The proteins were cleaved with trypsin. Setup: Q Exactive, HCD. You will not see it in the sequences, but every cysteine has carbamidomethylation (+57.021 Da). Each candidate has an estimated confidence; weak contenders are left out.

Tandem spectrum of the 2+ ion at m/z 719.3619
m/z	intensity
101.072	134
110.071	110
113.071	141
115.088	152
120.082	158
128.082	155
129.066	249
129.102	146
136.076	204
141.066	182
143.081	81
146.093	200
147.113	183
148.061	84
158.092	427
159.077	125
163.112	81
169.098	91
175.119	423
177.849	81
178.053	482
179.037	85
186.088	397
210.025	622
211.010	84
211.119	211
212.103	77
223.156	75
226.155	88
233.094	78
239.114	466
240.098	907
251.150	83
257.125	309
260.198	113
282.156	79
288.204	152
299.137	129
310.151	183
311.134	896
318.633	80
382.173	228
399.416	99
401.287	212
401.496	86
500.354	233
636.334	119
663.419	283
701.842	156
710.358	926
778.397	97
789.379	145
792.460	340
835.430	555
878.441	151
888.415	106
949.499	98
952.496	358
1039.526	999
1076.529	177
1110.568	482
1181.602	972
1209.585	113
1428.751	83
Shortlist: {"QQAASCEYVLLR": 0.99}
Chemical formula: C61H100N18O20S
Theoretical neutral mass: 1436.7082 Da
Share of listed intensity explained: 60%
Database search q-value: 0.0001
Fragment ions:
m/z 101.072: a1
m/z 115.088: internal AA-CO
m/z 136.076: imm(Y)
m/z 141.066: internal AS-H2O
m/z 143.081: internal AA
m/z 158.092: y1-NH3
m/z 159.077: internal AS
m/z 175.119: y1
m/z 239.114: b2-H2O
m/z 240.098: b2-NH3
m/z 257.125: b2
m/z 288.204: y2
m/z 310.151: b3-H2O
m/z 311.134: b3-NH3
m/z 382.173: b4-NH3
m/z 401.287: y3
m/z 500.354: y4
m/z 663.419: y5
m/z 710.358: precursor-H2O++
m/z 792.460: y6
m/z 952.496: y7
m/z 1039.526: y8
m/z 1110.568: y9
m/z 1181.602: y10